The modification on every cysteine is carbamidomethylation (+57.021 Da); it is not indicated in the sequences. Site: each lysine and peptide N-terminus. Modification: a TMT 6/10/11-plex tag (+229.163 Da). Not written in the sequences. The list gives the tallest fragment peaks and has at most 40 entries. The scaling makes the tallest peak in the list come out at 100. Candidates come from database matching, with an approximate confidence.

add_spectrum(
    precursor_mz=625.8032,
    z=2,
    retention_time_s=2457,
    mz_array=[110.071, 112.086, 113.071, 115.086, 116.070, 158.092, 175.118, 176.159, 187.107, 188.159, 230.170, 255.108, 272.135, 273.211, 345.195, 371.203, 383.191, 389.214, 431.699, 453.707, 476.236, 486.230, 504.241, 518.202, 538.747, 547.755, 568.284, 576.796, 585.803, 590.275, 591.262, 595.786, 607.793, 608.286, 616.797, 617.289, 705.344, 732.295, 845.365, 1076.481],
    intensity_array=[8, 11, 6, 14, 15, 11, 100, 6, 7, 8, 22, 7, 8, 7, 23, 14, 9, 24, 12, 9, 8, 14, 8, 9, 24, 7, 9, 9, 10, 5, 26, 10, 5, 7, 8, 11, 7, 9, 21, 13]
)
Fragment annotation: 175.118 is y1, 389.214 is y3, 504.241 is y4, 453.707 is y7(2+), 345.195 is b1, 476.236 is b2, 591.262 is b3, 431.699 is b5(2+), 1076.481 is b7, 538.747 is b7(2+), 158.092 is y1-NH3, 272.135 is y2-H2O, 371.203 is y3-H2O, 486.230 is y4-H2O, 845.365 is b5-NH3, 616.797 is precursor-H2O(2+), 617.289 is precursor-NH3(2+), 518.202 is internal MDRD, 112.086 is imm. R-NH3, 230.170 is tag ion
Ranked matches: {"DMDRDVDR": 0.99}
PTMs: only the fixed ones
Calculated mass: 1249.5924 Da
Error: -0.4 ppm
Matched intensity: 70%
Backbone bonds with an ion: 6 of 7
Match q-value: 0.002
Order not shown by the fragments: V6-D7

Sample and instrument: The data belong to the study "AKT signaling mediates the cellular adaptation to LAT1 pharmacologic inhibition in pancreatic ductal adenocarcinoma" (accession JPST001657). Origin (species): Homo sapiens. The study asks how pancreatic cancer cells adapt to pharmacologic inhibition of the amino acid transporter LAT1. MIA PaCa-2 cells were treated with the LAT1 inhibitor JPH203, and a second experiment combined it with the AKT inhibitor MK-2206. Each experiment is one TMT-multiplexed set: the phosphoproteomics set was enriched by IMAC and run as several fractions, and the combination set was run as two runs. Sample details: strain: MIA PaCa-2; material: cells. Digestion was done with trypsin. Spectra from Q Exactive.